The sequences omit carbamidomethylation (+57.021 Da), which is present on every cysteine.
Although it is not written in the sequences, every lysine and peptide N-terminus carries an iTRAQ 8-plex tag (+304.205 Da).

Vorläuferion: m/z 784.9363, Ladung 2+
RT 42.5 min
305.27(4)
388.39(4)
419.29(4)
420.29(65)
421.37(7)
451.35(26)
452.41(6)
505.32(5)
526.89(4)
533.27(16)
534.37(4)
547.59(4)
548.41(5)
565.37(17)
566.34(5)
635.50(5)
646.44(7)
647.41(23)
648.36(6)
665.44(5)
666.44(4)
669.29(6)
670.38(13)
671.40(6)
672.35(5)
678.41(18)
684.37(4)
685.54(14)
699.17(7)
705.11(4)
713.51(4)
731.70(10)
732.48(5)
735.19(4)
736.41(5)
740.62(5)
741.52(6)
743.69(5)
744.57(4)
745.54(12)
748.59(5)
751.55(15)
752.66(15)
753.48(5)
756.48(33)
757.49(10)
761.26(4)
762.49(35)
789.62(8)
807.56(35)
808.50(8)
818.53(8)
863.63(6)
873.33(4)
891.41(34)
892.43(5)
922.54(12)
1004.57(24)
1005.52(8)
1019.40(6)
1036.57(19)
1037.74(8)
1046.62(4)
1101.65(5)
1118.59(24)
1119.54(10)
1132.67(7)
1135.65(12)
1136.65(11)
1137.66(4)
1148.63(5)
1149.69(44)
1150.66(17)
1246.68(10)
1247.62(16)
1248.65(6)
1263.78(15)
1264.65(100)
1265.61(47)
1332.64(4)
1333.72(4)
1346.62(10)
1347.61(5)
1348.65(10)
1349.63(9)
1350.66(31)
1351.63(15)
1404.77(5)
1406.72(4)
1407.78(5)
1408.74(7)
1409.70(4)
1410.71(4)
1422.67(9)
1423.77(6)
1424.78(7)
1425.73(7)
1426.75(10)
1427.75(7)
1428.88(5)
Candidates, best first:
  DLNDEINK (99%)
Formula: C53[13C]14H113N17[15N]2O23
Theoretical neutral mass: 1567.8667 Da
Share of listed intensity explained: 42%
Neutral mass: 1567.858 Da
Labelled peaks:
420.29,b1
421.37,b1 13C
451.35,y1
452.41,y1 13C
505.32,a2
533.27,b2
534.37,b2 13C
548.41,y2-NH3
565.37,y2
566.34,y2 13C
647.41,b3
648.36,b3 13C
678.41,y3
762.49,b4
807.56,y4
808.50,y4 13C
891.41,b5
892.43,b5 13C
922.54,y5
1004.57,b6
1005.52,b6 13C
1036.57,y6
1037.74,y6 13C
1101.65,b7-NH3
1118.59,b7
1119.54,b7 13C
1132.67,y7-NH3
1149.69,y7
1150.66,y7 13C

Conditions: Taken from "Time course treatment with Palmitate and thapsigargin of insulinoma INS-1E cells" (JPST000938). The material is from Rattus rattus. Protein cleavage by trypsin. The instrument was LTQ Orbitrap Velos, and the fragmentation method was CID. The fragment scans are low resolution (about ±0.5 m/z).